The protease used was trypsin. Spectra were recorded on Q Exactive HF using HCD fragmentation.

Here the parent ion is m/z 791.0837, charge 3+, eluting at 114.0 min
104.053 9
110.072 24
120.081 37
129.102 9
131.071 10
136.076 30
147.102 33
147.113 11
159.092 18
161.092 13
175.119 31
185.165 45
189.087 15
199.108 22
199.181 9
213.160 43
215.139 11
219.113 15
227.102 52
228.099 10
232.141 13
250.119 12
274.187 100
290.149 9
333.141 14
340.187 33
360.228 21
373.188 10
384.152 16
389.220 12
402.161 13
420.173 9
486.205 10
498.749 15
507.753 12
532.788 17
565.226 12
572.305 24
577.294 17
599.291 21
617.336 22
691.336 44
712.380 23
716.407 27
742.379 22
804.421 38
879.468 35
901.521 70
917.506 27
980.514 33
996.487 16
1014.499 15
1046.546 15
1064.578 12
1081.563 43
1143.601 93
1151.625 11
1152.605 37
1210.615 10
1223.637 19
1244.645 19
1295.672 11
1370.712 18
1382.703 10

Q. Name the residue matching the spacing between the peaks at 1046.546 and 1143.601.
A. The step is 97.055; proline (P) has residue mass 97.053 and matches it.

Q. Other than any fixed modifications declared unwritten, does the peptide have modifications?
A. No, none.

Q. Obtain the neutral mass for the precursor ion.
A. By the relation M = (m/z − 1.00728) × 3, M is 2370.229 Da.

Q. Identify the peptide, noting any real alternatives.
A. FSHNLLSNTLTPELINSTDVR
Confidence in the match: very high

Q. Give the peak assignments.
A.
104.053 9 unassigned
110.072 24 immonium H
120.081 37 immonium F
129.102 9 unassigned
131.071 10 unassigned
136.076 30 unassigned
147.102 33 unassigned
147.113 11 unassigned
159.092 18 unassigned
161.092 13 int(ST-CO)
175.119 31 y(1)
185.165 45 unassigned
189.087 15 int(ST)
199.108 22 int(TP)
199.181 9 unassigned
213.160 43 unassigned
215.139 11 int(TL)
219.113 15 unassigned
227.102 52 int(PE)
228.099 10 unassigned
232.141 13 unassigned
250.119 12 unassigned
274.187 100 y(2)
290.149 9 unassigned
333.141 14 unassigned
340.187 33 int(PEL)
360.228 21 unassigned
373.188 10 unassigned
384.152 16 unassigned
389.220 12 unassigned
402.161 13 unassigned
420.173 9 unassigned
486.205 10 b(4)
498.749 15 b(9)-H2O²⁺
507.753 12 b(9)²⁺
532.788 17 unassigned
565.226 12 unassigned
572.305 24 y(10)²⁺
577.294 17 y(5)
599.291 21 b(5)
617.336 22 unassigned
691.336 44 y(6)
712.380 23 b(6)
716.407 27 unassigned
742.379 22 unassigned
804.421 38 y(7)
879.468 35 unassigned
901.521 70 unassigned
917.506 27 y(8)
980.514 33 unassigned
996.487 16 b(9)-H2O
1014.499 15 b(9)
1046.546 15 y(9)
1064.578 12 unassigned
1081.563 43 unassigned
1143.601 93 y(10)
1151.625 11 unassigned
1152.605 37 unassigned
1210.615 10 b(11)-H2O
1223.637 19 unassigned
1244.645 19 y(11)
1295.672 11 unassigned
1370.712 18 unassigned
1382.703 10 unassigned

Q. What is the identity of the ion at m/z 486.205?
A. m/z 486.205 is due to b(4), that is, the first 4 residues (FSHN), charge 1+.